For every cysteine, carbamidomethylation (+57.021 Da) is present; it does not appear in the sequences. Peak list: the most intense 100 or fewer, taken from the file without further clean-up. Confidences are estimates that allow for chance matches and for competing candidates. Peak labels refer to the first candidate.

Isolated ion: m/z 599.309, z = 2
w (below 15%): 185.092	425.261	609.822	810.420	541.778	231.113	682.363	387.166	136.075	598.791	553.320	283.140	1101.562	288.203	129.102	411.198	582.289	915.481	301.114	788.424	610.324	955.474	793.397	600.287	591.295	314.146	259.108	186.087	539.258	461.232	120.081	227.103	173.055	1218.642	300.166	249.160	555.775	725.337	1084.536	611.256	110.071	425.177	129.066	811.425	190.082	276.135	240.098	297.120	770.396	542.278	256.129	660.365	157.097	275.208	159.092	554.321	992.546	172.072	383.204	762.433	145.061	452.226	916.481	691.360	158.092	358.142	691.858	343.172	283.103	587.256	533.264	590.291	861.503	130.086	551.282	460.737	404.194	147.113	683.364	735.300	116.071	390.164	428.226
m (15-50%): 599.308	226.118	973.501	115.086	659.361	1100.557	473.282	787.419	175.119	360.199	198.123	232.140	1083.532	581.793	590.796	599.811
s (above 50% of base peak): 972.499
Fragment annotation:
158.09	y1-NH3
159.09	imm(W)
175.12	y1
186.09	QG internal
198.12	a2
226.12	b2
232.14	y2
283.14	b3
314.15	QGQ internal
343.17	y3-NH3
360.20	y3
383.20	a4
411.20	b4
428.23	QWL internal
473.28	y4
539.26	b5
590.80	parent-NH3^2
591.30	parent-NH3^2 iso1
599.31	parent^2
599.81	parent^2 iso1
659.36	y5
660.37	y5 iso1
725.34	b6
770.40	y6-NH3
787.42	y6
788.42	y6 iso1
915.48	y7
916.48	y7 iso1
955.47	y8-NH3
972.50	y8
973.50	y8 iso1
1083.53	y9-NH3
1084.54	y9-NH3 iso1
1100.56	y9
1101.56	y9 iso1
Peptide call: PQGQQWLQGR
Confidence: 99%
Modifications: none | Chemical formula: C52H80N18O15 | Backbone bonds with an ion: 9 of 9 | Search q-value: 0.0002 | Observed mass: 1196.603 Da | Peptide ends: one end was not made by the enzyme

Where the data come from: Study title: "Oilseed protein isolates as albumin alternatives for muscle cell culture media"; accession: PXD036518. Recorded for this sample: organism: Brassica napus; material: rapeseed protein isolate; extract: alkaline extraction, acid precipitation, soluble at pH 7.2, ultrafiltration 3 kDa. Digestion of the proteins employed trypsin. MS/MS on Orbitrap Exploris 480, fragmentation by HCD.